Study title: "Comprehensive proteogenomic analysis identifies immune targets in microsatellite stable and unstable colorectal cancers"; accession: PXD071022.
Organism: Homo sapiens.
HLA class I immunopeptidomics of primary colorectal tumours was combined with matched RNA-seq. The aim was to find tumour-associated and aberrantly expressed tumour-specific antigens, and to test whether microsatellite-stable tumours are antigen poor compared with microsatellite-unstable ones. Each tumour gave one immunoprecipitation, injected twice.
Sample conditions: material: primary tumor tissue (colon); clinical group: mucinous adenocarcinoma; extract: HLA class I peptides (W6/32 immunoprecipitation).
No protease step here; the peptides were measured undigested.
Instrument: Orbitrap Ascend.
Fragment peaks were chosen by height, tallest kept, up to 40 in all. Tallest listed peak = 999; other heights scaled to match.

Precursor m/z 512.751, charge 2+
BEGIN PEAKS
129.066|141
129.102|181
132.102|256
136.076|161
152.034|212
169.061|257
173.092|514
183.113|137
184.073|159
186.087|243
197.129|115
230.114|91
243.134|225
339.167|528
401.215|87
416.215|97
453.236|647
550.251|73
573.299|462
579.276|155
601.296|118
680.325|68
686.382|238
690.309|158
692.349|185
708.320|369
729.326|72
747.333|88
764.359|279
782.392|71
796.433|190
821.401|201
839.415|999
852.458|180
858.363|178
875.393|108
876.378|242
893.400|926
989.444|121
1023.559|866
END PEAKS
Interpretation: GQGTKEYEI 99%
Chemical formula: C44H69N11O17
Calculated monoisotopic mass: 1023.4873 Da
Organism: Homo sapiens
Measured neutral mass: 1023.487 Da
Order not shown by the fragments: G1-Q2, T4-E6
Fragment assignments:
m/z 132.102: y1 +I
m/z 782.392: y6
m/z 839.415: y7 +G
m/z 186.087: b2 +GQ
m/z 601.296: b6
m/z 764.359: b7 +Y
m/z 893.400: b8 +E
m/z 243.134: y2-H2O
m/z 821.401: y7-H2O
m/z 169.061: b2-NH3
m/z 747.333: b7-NH3
m/z 875.393: b8-H2O
m/z 876.378: b8-NH3
m/z 573.299: a6
m/z 416.215: int. GTKE
m/z 550.251: int. KEYE
m/z 136.076: immonium Y